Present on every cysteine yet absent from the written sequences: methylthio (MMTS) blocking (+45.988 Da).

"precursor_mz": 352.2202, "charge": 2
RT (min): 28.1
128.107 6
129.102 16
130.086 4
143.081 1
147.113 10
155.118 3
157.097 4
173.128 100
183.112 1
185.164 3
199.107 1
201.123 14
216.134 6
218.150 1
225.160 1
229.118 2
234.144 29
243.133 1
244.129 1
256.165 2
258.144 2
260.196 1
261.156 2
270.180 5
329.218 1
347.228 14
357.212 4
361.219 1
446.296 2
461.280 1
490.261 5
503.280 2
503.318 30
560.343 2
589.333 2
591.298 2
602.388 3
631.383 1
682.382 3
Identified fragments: {"y1 +K": 147.113, "y2 +S": 234.144, "y3 +I": 347.228, "y4 +V": 446.296, "y5 +G": 503.318, "y6 +V": 602.388, "b2 +TV": 201.123, "b3 +G": 258.144, "b4 +V": 357.212, "y1-18": 129.102, "y1-17": 130.086, "y2-18": 216.134, "y3-18": 329.218, "b2-18": 183.112, "a2": 173.128, "internal VG": 157.097, "internal VGV": 256.165, "internal GVI": 270.180}
Proposed peptide: TVGVISK (prob. 99%)
Chemical formula: C31H58N8O10
Calculated monoisotopic mass: 702.4276 Da
Matched intensity: 85%
Bond coverage: 6 of 6
Observed mass: 702.426 Da
Residues whose order the peaks leave open: none

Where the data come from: The biological source of the sample is Marchantia polymorpha. The peptides result from digestion with trypsin. Spectra from Orbitrap Exploris 480, fragmentation method HCD.